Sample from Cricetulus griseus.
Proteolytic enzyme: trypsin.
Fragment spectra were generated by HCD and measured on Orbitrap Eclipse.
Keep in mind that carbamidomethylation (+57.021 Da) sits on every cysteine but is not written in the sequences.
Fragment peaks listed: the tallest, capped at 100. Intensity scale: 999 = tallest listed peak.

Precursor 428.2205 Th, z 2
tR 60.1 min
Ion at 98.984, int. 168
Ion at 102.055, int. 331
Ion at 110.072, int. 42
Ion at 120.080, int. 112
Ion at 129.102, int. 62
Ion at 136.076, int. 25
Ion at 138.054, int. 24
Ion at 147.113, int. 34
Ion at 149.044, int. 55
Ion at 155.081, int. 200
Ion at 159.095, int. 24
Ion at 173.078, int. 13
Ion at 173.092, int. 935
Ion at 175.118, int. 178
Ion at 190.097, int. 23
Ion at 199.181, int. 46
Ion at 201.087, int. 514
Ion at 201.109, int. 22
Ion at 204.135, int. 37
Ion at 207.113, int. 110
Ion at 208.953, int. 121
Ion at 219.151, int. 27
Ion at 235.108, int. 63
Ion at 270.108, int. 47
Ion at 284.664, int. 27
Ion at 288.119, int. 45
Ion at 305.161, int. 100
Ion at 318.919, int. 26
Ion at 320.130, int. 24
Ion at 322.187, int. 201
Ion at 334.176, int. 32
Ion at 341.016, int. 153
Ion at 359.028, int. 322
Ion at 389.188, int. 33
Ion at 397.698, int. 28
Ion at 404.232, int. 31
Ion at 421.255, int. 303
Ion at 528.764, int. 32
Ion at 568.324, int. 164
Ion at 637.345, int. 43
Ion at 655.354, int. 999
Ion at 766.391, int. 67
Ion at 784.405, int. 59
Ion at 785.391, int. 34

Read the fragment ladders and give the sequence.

The precursor's neutral mass is 854.426 Da, given m/z 428.2205 and charge 2+.

Start at 19.018 (water plus a proton) and follow the y series from the C-terminus:
y1 175.118: +156.100 = R
y2 322.187: +147.069 = F
y3 421.255: +99.068 = V
y4 568.324: +147.069 = F
y5 655.354: +87.030 = S
y6 784.405: +129.051 = E
MH+ exceeds the last y ion by 71.03, corresponding to A

Beginning at a proton (1.007), read the b ions from the N-terminus:
b2 201.087: +200.080 = a gap, perhaps A + E
b3 288.119: +87.032 = S

Match: AESFVFR, calculated mass 854.429 Da.

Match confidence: confident
Peak identities:
- 102.055: imm. E
- 120.080: imm. F
- 173.092: a2
- 175.118: y1
- 201.087: b2
- 207.113: int(SF-CO)
- 235.108: int(SF)
- 270.108: b3-H2O
- 284.664: y4++
- 288.119: b3
- 305.161: y2-NH3
- 322.187: y2
- 334.176: int(SFV)
- 404.232: y3-NH3
- 421.255: y3
- 568.324: y4
- 637.345: y5-H2O
- 655.354: y5
- 766.391: y6-H2O
- 784.405: y6